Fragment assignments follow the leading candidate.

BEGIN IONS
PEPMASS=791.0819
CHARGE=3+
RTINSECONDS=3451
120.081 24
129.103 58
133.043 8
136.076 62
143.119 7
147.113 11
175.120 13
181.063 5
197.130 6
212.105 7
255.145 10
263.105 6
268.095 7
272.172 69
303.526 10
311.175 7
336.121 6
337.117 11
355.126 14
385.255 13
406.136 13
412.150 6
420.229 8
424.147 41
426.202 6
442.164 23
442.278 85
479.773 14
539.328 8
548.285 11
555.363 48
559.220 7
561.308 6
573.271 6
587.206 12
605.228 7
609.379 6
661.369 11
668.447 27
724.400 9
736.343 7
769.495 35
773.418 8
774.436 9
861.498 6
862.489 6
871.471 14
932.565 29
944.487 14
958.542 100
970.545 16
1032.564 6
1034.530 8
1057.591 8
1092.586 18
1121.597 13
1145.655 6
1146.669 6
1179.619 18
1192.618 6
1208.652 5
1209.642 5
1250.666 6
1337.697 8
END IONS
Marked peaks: 175.120 [y(1) +R], 272.172 [y(2) +P], 385.255 [y(3) +I], 442.278 [y(4) +G], 555.363 [y(5) +L], 668.447 [y(6) +L], 769.495 [y(7) +T], 932.565 [y(8) +Y], 1092.586 [y(9) +C(cam)], 1179.619 [y(10) +S], 1250.666 [y(11) +A], 1337.697 [y(12) +S], 609.379 [b(6)], 724.400 [b(7) +D], 871.471 [b(8) +F], 1034.530 [b(9) +Y], 1192.618 [b(11) +SA], 255.145 [y(2)-NH3], 143.119 [a(2)], 212.105 [internal PN], 263.105 [internal DF], 311.175 [internal PNV], 426.202 [internal PNVD], 573.271 [internal PNVDF], 120.081 [imm F], 133.043 [imm C(cam)], 136.076 [imm Y]
Best match: GLKPNVDFYSASC(cam)YTLLGIPR
How sure: 0.99
Molecular formula: C108H167N27O31S; Calculated mass: 2370.2042 Da; Share of listed intensity explained: 52%; Bond coverage: 15 of 20; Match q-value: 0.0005; Protein match: Citrate synthase (citZ, A0ABT6TCM1); Position in protein: 301-321; Neutral mass: 2370.224 Da; Order taken from the database: G1-V6

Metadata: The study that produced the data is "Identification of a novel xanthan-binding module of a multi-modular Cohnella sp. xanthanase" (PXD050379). The origin of the sample is Cohnella sp. The sample: strain: 56 VKM B-36720; genome: JAZDQE000000000; material: culture supernatant (secretome); extract: in-gel tryptic digest. Protease: trypsin. Acquisition details: instrument Q Exactive HF, fragmentation HCD.